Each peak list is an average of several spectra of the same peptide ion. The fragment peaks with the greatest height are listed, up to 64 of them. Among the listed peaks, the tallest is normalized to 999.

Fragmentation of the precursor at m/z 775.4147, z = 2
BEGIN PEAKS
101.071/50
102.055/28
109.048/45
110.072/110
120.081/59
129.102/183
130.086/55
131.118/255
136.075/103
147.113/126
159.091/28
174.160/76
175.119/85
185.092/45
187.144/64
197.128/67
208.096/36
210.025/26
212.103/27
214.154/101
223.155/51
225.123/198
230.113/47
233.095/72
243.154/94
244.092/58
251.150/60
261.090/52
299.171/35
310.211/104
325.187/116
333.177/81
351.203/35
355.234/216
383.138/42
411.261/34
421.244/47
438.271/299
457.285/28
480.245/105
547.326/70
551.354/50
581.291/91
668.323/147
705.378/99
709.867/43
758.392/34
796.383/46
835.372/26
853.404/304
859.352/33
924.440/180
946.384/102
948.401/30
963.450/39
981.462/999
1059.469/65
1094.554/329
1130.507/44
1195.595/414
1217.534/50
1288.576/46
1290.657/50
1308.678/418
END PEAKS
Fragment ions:
- 147.113: y1 +K
- 333.177: y3 +GE
- 480.245: y4 +F
- 581.291: y5 +T
- 668.323: y6 +S
- 796.383: y7 +Q
- 853.404: y8 +G
- 924.440: y9 +A
- 981.462: y10 +G
- 1094.554: y11 +I
- 1195.595: y12 +T
- 1308.678: y13 +L
- 355.234: b3 +IQL
- 129.102: y1-H2O
- 130.086: y1-NH3
- 963.450: y10-H2O
- 1290.657: y13-H2O
- 709.867: y14-H2O²⁺
- 225.123: b2-NH3
- 438.271: b4-H2O
- 551.354: b5-H2O
- 214.154: a2
- 299.171: internal-IGAG
- 101.071: imm Q
- 102.055: imm E
- 120.081: imm F
Sequences that fit:
  IQLTIGAGQSTFGEK: 99%
PTMs: none; Chemical formula: C68H112N18O23

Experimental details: The sample is from Escherichia coli. Fragmentation = HCD.